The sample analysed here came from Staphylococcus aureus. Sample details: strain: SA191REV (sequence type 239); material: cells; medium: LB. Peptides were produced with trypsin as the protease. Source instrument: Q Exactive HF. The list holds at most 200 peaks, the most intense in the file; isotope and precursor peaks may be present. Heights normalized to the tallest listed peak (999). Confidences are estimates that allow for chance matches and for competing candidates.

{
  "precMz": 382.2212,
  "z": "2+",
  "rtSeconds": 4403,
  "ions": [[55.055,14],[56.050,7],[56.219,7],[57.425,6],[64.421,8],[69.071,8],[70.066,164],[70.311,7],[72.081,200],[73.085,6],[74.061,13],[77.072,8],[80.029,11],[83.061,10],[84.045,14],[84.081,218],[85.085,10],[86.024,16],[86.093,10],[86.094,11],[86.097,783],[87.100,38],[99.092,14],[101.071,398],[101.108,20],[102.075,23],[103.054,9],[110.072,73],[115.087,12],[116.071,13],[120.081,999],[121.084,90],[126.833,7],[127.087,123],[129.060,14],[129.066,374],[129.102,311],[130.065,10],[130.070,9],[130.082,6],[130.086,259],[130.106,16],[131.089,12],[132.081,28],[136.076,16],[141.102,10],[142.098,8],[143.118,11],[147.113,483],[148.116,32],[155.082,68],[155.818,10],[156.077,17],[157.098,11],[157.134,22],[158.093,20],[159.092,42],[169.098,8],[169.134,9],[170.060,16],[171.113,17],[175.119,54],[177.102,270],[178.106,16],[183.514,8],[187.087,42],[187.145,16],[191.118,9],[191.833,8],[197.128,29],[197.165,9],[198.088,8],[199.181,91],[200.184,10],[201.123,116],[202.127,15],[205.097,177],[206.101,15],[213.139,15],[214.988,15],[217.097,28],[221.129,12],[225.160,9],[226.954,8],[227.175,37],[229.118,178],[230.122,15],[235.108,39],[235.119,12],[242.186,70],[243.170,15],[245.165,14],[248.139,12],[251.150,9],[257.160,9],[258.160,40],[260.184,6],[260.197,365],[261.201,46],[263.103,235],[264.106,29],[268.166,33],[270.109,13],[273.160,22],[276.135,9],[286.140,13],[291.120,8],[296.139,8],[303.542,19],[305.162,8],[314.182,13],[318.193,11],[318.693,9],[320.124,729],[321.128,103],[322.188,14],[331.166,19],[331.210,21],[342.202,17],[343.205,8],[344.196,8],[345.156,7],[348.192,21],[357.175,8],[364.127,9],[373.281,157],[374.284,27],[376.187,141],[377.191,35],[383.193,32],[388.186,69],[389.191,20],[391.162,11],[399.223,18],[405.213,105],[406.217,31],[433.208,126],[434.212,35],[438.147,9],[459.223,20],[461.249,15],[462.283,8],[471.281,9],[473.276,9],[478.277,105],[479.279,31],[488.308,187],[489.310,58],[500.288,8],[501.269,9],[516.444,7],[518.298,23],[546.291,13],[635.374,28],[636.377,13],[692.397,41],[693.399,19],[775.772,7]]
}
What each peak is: y1 +K = 147.11 | y2 +L = 260.20 | y3 +L = 373.28 | y4 +D = 488.31 | y5 +F = 635.37 | y5^2+ = 318.19 | y6 +G = 692.40 | b2 +AG = 129.07 | b3 +F = 276.14 | b4 +D = 391.16 | y1-H2O = 129.10 | y1-NH3 = 130.09 | y2-H2O = 242.19 | y2-NH3 = 243.17 | y4-NH3 = 471.28 | a2 = 101.07 | a3 = 248.14 | GF-CO internal = 177.10 | LL-CO internal = 199.18 | DL-CO internal = 201.12 | GF internal = 205.10 | LL internal = 227.18 | DL internal = 229.12 | FD-CO internal = 235.11 | FD internal = 263.10 | GFD internal = 320.12 | DLL internal = 342.20 | FDL internal = 376.19 | GFDL internal = 433.21 | immonium K-NH3 = 84.08 | immonium L/I = 86.10 | immonium K = 101.11 | immonium F = 120.08 | immonium K-NH3 iso1 = 85.09 | immonium L/I iso1 = 87.10 | a2 iso1 = 102.08 | immonium F iso1 = 121.08 | b2 iso1 = 130.07 | y1-NH3 iso1 = 131.09 | y1 iso1 = 148.12 | GF-CO internal iso1 = 178.11 | LL-CO internal iso1 = 200.18 | DL-CO internal iso1 = 202.13 | GF internal iso1 = 206.10 | DL internal iso1 = 230.12 | y2 iso1 = 261.20 | FD internal iso1 = 264.11 | y5^2+ iso1 = 318.69 | GFD internal iso1 = 321.13 | DLL internal iso1 = 343.21 | y3 iso1 = 374.28 | FDL internal iso1 = 377.19 | GFDL internal iso1 = 434.21 | y4 iso1 = 489.31 | y5 iso1 = 636.38 | y6 iso1 = 693.40
Potential peptides:
* AGFDLLK	confident, 99%
Elemental formula: C36H58N8O10; Calculated mass: 762.4276 Da; Precursor mass error: +0.3 ppm; Bonds covered: 6 of 6; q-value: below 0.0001; Precursor neutral mass: 762.428 Da; Stretches of unproven order: none